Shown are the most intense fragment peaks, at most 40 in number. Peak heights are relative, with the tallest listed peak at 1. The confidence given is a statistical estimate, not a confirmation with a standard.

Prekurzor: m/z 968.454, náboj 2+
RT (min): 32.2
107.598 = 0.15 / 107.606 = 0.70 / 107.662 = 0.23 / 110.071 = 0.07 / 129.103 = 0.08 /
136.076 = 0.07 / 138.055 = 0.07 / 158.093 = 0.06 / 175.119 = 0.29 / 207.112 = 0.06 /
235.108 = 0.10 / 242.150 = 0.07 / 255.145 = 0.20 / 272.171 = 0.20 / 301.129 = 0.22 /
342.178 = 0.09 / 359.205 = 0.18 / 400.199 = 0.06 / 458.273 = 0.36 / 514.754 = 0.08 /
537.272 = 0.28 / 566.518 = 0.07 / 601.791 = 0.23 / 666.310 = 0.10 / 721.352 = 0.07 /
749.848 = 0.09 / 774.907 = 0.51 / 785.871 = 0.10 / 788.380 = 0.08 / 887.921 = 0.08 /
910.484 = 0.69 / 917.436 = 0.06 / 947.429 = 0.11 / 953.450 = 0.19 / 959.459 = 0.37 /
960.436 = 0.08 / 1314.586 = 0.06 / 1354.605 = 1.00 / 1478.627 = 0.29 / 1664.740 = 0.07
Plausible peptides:
1. AYLQEEERENSEVSPR (99%)
Calculated mass: 1934.8970 Da
Explained intensity: 42%
Bond coverage: 10 of 15
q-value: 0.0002
Source protein: Inositol 1,4,5-trisphosphate-gated calcium channel ITPR3 (ITPR3, Q14573)
Location: 2032-2047
Order taken from the database: A1-Y2, L3-E5, N10-E12
Ion assignments:
107.598 = 0.15 [unassigned] / 107.606 = 0.70 [unassigned] / 107.662 = 0.23 [unassigned] / 110.071 = 0.07 [unassigned] / 129.103 = 0.08 [unassigned] /
136.076 = 0.07 [Y immonium] / 138.055 = 0.07 [unassigned] / 158.093 = 0.06 [y1-NH3+] / 175.119 = 0.29 [y1+] / 207.112 = 0.06 [a2+] /
235.108 = 0.10 [b2+] / 242.150 = 0.07 [internal-LQ] / 255.145 = 0.20 [y2-NH3+] / 272.171 = 0.20 [y2+] / 301.129 = 0.22 [unassigned] /
342.178 = 0.09 [y3-NH3+] / 359.205 = 0.18 [y3+] / 400.199 = 0.06 [unassigned] / 458.273 = 0.36 [y4+] / 514.754 = 0.08 [unassigned] /
537.272 = 0.28 [y9++] / 566.518 = 0.07 [unassigned] / 601.791 = 0.23 [y10++] / 666.310 = 0.10 [y11++] / 721.352 = 0.07 [unassigned] /
749.848 = 0.09 [unassigned] / 774.907 = 0.51 [unassigned] / 785.871 = 0.10 [y13-H2O++] / 788.380 = 0.08 [y7+] / 887.921 = 0.08 [unassigned] /
910.484 = 0.69 [unassigned] / 917.436 = 0.06 [y8+] / 947.429 = 0.11 [unassigned] / 953.450 = 0.19 [unassigned] / 959.459 = 0.37 [prec-H2O++] /
960.436 = 0.08 [unassigned] / 1314.586 = 0.06 [y11-NH3+] / 1354.605 = 1.00 [unassigned] / 1478.627 = 0.29 [b12+] / 1664.740 = 0.07 [b14+]

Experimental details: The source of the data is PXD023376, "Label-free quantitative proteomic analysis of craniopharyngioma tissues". Origin (species): Homo sapiens. Sample details: material: tumor tissue; clinical group: papillary craniopharyngioma. Proteins were subjected to digestion with trypsin. For these measurements the instrument was Q Exactive Plus and fragmentation was done by HCD.